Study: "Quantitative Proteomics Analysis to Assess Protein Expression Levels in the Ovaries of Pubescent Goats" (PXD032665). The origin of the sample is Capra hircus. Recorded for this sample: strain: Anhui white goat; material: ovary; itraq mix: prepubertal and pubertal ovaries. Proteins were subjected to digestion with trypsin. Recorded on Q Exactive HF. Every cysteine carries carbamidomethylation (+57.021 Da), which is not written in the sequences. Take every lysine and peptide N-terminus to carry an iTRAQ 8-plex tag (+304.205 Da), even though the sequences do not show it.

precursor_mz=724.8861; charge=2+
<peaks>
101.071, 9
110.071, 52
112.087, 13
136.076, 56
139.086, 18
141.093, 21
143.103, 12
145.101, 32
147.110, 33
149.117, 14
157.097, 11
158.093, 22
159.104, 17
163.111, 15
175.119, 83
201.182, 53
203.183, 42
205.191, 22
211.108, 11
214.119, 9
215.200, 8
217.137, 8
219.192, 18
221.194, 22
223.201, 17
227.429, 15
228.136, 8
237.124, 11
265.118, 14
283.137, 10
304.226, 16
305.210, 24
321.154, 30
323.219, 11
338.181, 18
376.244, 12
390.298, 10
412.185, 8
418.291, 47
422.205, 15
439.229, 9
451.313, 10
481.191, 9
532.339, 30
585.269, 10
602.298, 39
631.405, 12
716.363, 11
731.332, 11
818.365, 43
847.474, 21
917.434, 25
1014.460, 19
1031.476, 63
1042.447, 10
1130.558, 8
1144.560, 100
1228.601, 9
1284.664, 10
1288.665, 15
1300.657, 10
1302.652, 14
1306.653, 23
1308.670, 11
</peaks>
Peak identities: y1 175.119, y2 338.181, y3 439.229, y4 602.298, y5 731.332, y6 818.365, y7 917.434, y8 1031.476, b1 418.291, b2 532.339, b3 631.405, b5 847.474, y1-NH3 158.093, y2-NH3 321.154, y3-NH3 422.205, y4-NH3 585.269, y8-NH3 1014.460, a1 390.298, internal NV 214.119, internal YT-CO 237.124, internal YT 265.118, internal SEYT 481.191, imm R-NH3 112.087, imm Y 136.076, whole tag 305.210
Peptide: INVSEYTYR (0.99)
Chemical formula: C58[13C]7H101N16[15N]O20
Theoretical neutral mass: 1447.7614 Da
Precursor error: -2.6 ppm
Matched intensity: 46%
Observed mass: 1447.758 Da